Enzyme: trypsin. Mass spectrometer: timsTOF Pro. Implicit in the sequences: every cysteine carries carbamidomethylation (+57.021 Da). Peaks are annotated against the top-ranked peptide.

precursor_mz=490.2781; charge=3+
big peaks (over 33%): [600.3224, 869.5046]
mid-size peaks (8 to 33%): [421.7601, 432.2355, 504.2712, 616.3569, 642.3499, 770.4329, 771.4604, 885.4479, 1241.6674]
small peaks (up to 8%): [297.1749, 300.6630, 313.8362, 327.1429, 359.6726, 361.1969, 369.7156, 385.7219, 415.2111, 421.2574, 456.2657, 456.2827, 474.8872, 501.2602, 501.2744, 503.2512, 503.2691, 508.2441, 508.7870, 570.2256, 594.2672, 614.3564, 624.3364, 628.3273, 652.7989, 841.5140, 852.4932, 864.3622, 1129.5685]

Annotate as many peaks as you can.
600.3224 (y_5), 869.5046 (b_8), 432.2355 (y_3), 885.4479 (y_8), 1241.6674 (y_11), 770.4329 (y_7), 503.2691 (y_4), 841.5140 (a_8), 852.4932 (b_8-NH3), 385.7219 (y_7 2+), 369.7156 (b_7-H2O 2+), 456.2827 (b_4), 415.2111 (y_3-NH3), 300.6630 (y_5 2+), 361.1969 (y_2)

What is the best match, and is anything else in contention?
VKLDKDGLPAAWR 0.99

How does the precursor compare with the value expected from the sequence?
The error is -5.0 ppm, given a calculated m/z of 490.2805.

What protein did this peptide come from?
Aerobic-type carbon monoxide dehydrogenase, large subunit CoxL (CCNA_00021, A0A0H3C4A2), residues 459 to 471.